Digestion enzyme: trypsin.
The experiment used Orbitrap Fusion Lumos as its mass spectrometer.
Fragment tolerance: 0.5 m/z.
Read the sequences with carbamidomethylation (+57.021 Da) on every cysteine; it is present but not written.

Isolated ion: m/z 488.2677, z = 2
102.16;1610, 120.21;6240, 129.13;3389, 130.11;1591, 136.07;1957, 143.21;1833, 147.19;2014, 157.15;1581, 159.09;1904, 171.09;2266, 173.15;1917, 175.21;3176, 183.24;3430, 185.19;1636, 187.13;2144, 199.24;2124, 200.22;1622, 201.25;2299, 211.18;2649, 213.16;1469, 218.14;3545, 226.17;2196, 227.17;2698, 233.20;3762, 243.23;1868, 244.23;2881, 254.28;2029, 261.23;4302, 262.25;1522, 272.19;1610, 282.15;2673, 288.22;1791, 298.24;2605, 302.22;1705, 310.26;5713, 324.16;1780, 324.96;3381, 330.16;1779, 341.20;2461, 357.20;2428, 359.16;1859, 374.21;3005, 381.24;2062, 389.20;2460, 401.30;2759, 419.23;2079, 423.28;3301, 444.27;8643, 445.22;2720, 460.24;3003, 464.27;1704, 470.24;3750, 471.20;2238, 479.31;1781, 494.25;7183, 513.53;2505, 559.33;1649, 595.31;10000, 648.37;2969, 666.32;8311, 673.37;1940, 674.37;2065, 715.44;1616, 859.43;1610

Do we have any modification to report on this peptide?
Yes, the peptide has cyclisation to pyroglutamate on the N-terminus.

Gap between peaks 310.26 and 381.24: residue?
Delta = 70.98; match: alanine (A) (residue mass 71.04).

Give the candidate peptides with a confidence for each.
[Gln->pyro-Glu]-QVVATATFR
Posterior probability: 99%
Next best: none found

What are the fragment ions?
* 120.21 = Imm-F
* 157.15 = y1-H2O
* 175.21 = y1
* 183.24 = a2
* 211.18 = b2
* 282.15 = a3
* 298.24 = y5^2
* 310.26 = b3
* 381.24 = b4
* 423.28 = y3
* 464.27 = b5-H2O
* 479.31 = parent-H2O^2
* 494.25 = y4
* 595.31 = y5
* 648.37 = y6-H2O
* 666.32 = y6

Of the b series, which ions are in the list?
b2, b3 and b4.